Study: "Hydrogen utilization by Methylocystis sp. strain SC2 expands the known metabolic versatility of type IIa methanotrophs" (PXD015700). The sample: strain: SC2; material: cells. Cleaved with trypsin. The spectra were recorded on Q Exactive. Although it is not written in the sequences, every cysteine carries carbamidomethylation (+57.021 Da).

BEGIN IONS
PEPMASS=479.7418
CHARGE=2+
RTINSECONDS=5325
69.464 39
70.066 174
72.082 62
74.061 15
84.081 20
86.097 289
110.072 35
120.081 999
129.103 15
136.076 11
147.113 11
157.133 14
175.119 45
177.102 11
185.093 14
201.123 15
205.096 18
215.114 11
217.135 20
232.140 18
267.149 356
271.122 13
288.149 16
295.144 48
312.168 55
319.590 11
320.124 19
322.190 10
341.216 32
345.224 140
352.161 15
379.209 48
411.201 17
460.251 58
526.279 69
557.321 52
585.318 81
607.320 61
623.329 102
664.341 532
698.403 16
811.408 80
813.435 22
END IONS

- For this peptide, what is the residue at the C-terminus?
  That is arginine (R).

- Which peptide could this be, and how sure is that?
  FFGFDLGR, confident, 99%

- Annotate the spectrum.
  120.081 imm(F), 664.341 y6, 267.149 a2, 86.097 imm(L/I), 345.224 y3, 811.408 y7, 607.320 y5, 460.251 y4, 295.144 b2, 175.119 y1, 320.124 GFD internal, 232.140 y2, 205.096 FG internal, 352.161 b3, 215.114 y2-17, 177.102 FG-28 internal

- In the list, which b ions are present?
  b2 and b3.

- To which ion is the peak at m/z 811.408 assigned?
  It is y7 at m/z 811.408: the last 7 residues (FGFDLGR), charge 1+.